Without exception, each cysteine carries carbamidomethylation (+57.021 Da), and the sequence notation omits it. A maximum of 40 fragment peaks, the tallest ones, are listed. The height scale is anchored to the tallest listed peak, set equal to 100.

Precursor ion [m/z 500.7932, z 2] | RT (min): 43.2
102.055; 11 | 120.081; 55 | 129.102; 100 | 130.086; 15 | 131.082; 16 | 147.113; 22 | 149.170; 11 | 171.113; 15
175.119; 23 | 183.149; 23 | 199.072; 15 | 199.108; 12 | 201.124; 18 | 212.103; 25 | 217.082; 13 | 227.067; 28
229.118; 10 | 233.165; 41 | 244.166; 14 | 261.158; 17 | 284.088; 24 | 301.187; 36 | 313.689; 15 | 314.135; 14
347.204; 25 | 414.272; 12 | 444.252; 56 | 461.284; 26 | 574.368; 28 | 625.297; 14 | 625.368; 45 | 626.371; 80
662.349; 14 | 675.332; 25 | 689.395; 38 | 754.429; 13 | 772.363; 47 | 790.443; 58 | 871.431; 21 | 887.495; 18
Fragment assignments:
ion	m/z
y1 +K	147.11
y4 +ASR	461.28
y5 +I	574.37
y6 +D	689.40
y7 +T	790.44
y8 +P	887.50
y8++	444.25
y1-H2O	129.10
y1-NH3	130.09
a2	183.15
internal-PTD	314.14
Candidate: LPTDIASRK (99%)
Calculated monoisotopic mass: 999.5713 Da
Mass error: +0.6 ppm
Cleavages seen: 6 of 8
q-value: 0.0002
From protein: Uracil phosphoribosyltransferase (upp, Q8RG35)
Location: 116-124
Taxon: Fusobacterium nucleatum
Measured neutral mass: 999.572 Da
Residues whose order the peaks leave open: A6-R8

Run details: The sample derives from Fusobacterium nucleatum subsp. nucleatum ATCC 23726. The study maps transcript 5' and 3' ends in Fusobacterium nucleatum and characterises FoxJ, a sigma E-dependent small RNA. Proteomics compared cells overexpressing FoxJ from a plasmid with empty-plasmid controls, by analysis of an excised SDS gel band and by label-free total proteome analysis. Recorded for this sample: strain: ATCC 23726; material: cells; genome: NZ_CP028109.1. The proteins had been digested by trypsin. Tandem mass spectra were obtained on Orbitrap Fusion by means of HCD fragmentation.